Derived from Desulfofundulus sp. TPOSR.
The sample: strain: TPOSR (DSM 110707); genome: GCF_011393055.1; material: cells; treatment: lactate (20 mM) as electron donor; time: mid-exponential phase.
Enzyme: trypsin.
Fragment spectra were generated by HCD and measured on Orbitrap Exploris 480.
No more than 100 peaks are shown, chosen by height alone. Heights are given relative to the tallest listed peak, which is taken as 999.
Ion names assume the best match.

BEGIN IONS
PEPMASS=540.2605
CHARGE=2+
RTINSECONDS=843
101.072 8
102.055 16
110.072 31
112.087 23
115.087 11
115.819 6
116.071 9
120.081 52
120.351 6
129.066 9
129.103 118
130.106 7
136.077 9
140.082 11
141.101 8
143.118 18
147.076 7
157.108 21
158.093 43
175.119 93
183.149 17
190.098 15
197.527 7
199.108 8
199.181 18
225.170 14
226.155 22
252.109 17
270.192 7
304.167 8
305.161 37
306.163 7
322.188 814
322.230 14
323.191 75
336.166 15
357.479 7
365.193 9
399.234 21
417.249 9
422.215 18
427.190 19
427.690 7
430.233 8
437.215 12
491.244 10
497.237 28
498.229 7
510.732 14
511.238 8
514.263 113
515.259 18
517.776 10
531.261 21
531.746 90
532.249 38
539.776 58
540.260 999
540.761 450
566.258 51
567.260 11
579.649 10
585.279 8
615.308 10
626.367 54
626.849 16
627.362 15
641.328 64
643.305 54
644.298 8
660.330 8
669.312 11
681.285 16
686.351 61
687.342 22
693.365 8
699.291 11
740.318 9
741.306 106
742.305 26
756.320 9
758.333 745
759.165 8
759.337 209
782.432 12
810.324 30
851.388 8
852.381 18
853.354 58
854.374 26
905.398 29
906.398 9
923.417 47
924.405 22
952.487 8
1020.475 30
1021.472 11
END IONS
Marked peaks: none made
Proposed sequence: not identified
Precursor neutral mass: 1078.506 Da